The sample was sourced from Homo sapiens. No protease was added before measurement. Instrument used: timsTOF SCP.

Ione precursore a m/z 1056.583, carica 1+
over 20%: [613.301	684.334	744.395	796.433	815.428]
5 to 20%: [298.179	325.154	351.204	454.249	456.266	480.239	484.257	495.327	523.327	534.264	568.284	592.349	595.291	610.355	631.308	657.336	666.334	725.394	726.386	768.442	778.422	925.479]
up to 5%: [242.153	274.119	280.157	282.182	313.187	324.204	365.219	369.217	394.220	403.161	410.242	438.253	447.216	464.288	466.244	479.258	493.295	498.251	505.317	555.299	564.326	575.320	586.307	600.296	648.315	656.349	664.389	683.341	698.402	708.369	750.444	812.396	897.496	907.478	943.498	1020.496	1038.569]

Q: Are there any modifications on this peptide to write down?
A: The answer is no.

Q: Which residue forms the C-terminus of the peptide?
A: Leucine or isoleucine [L/I].

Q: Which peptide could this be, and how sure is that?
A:
1. IQAPLSWEL (0.99)

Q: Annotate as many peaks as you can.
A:
  242.15 b(2)
  274.12 int(SW)
  282.18 int(APL)
  298.18 int(PLS)
  313.19 b(3)
  369.22 int(APLS)
  403.16 int(SWE)
  410.24 b(4)
  447.22 y(3)
  484.26 int(PLSW)
  495.33 a(5)
  505.32 b(5)-H2O
  523.33 b(5)
  534.26 y(4)
  592.35 b(6)-H2O
  610.36 b(6)
  613.30 int(PLSWE)
  726.39 y(6)-H2O
  744.40 y(6)
  768.44 a(7)
  778.42 b(7)-H2O
  796.43 b(7)
  815.43 y(7)
  897.50 a(8)
  907.48 b(8)-H2O
  925.48 b(8)
  943.50 y(8)
  1038.57 precursor-H2O

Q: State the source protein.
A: Thiol S-methyltransferase TMT1A (TMT1A, Q9H8H3), residues 225 to 233.